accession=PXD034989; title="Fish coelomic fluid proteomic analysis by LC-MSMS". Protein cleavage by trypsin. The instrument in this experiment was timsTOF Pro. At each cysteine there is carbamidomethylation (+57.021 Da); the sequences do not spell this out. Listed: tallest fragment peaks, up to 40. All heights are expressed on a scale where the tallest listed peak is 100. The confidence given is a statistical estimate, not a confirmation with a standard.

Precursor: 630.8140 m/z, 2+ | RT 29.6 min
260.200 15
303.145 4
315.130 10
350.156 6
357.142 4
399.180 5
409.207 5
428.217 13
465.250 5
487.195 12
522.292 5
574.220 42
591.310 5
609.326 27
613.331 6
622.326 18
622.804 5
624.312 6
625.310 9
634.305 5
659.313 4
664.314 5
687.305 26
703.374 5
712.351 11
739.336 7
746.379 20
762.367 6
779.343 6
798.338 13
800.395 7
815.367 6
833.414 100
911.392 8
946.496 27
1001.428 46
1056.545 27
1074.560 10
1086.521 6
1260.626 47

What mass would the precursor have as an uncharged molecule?
1259.613 Da, where the mass equals 2 times (m/z − 1.00728).

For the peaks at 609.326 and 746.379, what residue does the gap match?
The gap equals 137.053 and corresponds to histidine (H), which has a residue mass of 137.059.

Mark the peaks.
y2 +IK = 260.200 | y4 +FD = 522.292 | y5 +S = 609.326 | y6 +H = 746.379 | y7 +S = 833.414 | y8 +I = 946.496 | y9 +Q = 1074.560 | b3 +GEQ = 315.130 | b4 +I = 428.217 | b7 +SHS = 739.336 | b9 +FD = 1001.428 | y5-H2O = 591.310 | y9-H2O = 1056.545 | b6-H2O = 634.305 | parent = 1260.626 | int HSFD = 487.195

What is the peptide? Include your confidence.
1. GEQISHSFDIK 99%